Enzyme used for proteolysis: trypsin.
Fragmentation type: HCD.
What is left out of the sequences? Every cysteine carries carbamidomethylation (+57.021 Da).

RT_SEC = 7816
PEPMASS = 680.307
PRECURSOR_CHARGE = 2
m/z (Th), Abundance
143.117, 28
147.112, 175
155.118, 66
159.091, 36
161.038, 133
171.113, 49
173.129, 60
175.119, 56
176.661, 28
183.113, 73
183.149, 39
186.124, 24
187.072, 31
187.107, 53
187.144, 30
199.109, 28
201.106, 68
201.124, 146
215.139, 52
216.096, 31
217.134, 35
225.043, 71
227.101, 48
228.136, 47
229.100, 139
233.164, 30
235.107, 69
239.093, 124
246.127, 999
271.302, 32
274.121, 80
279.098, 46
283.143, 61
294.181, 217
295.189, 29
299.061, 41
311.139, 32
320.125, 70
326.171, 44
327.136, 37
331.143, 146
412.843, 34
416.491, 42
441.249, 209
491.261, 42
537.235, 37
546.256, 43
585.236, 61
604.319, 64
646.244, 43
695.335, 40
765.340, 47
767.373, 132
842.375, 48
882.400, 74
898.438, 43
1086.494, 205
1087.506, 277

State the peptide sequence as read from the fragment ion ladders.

Converting the precursor at m/z 680.307 (2+) to neutral mass gives 1358.599 Da.

y series from the C-terminal end, starting value H2O + H+ (19.018):
y1 147.112: +128.094 = K
y2 294.181: +147.069 = F
y3 441.249: +147.068 = F
y4 604.319: +163.070 = Y
y5 767.373: +163.054 = Y
y6 882.400: +115.027 = D
y8 1086.494: +204.094 = a gap (could be F + G, in either order)
From the final y ion to the full peptide (MH+): 273.11 = a gap (could be C(+57.02) + L/I, or S + W, in either order)

b series | from N-terminus | start H+ (1.007):
b2 274.121: +273.114 = a gap (could be C(+57.02) + L/I, or S + W, in either order)
b3 331.143: +57.022 = G

The complement of y 882.400 lies 147.07 from b 331.143: F

Partial sequence: [273.114 Da]GFDYYFFK.

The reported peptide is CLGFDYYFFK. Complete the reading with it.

Gap 273.114 -> C(+57.02)L (273.115)
Calculated mass 1358.601 Da; observed 1358.599 Da.

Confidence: confident
Peak assignments: y1+ at 147.112; y2+ at 294.181; y3+ at 441.249; y4+ at 604.319; y5+ at 767.373; y6+ at 882.400; y8+ at 1086.494; b2+ at 274.121; b3+ at 331.143; a2+ at 246.127; internal LG-CO at 143.117; internal LG at 171.113; internal DY at 279.098; internal YF-CO at 283.143; internal YF at 311.139; internal GFD at 320.125; internal YY at 327.136; y8+ M+1 at 1087.506